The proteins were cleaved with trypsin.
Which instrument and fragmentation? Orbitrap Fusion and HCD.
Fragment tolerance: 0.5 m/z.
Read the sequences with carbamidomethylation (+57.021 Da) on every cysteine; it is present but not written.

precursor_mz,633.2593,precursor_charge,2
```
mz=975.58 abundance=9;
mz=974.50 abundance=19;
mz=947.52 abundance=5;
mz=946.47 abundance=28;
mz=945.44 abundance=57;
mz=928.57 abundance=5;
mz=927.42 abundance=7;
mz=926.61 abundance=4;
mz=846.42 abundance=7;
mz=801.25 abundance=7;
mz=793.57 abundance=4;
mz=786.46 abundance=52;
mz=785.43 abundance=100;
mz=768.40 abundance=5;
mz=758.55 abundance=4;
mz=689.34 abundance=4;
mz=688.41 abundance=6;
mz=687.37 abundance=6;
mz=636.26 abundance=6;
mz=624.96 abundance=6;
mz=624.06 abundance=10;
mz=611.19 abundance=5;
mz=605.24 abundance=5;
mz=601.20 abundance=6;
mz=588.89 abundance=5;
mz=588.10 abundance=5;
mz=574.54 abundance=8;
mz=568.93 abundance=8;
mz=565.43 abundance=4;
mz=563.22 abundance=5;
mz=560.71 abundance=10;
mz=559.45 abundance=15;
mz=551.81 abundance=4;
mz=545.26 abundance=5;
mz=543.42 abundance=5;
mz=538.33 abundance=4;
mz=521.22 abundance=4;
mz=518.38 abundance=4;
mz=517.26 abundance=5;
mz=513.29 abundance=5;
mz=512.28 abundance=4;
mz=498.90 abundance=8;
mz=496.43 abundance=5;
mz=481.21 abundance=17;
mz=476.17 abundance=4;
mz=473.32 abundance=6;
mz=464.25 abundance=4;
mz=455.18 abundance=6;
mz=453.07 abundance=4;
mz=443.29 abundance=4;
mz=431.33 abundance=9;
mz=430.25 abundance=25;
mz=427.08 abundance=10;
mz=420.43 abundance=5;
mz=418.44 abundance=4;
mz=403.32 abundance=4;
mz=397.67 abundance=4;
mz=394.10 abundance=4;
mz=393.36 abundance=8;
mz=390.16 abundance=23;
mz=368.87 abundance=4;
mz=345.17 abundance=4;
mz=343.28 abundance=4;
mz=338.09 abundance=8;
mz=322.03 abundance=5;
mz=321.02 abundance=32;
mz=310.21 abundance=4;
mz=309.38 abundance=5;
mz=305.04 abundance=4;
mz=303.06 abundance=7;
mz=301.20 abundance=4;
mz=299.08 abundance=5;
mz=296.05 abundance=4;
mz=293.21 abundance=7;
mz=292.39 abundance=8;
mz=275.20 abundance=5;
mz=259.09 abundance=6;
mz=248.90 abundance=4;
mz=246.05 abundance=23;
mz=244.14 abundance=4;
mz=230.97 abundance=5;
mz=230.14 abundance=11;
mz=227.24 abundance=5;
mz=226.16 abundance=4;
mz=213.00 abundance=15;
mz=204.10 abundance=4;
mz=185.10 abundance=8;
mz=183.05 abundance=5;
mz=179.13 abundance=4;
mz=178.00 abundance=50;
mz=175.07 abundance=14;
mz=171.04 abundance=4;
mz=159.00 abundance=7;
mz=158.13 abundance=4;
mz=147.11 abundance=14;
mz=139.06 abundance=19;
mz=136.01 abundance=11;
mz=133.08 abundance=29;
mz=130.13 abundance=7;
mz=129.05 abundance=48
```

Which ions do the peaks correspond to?
y1+ at 175.07 | y2+ at 246.05 | y4+ at 430.25 | y5+ at 559.45 | y6+ at 688.41 | y7+ at 785.43 | y8+ at 945.44 | b2+ at 321.02 | b3+ at 481.21 | y1-NH3+ at 158.13 | y7-NH3+ at 768.40 | y8-H2O+ at 927.42 | b2-H2O+ at 303.06 | a1+ at 133.08 | a3+ at 453.07 | prec-H2O++ at 624.06 | y4+ M+1 at 431.33 | y7+ M+1 at 786.46 | y8+ M+1 at 946.47

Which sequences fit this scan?
CCCPEEALAR
Match confidence: secure, 99%

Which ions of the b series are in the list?
b2 and b3.

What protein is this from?
Immunoglobulin like domain containing receptor 1 (ILDR1, I3LBB5), residues 209 to 218 (other genes whose proteins hold it: 17).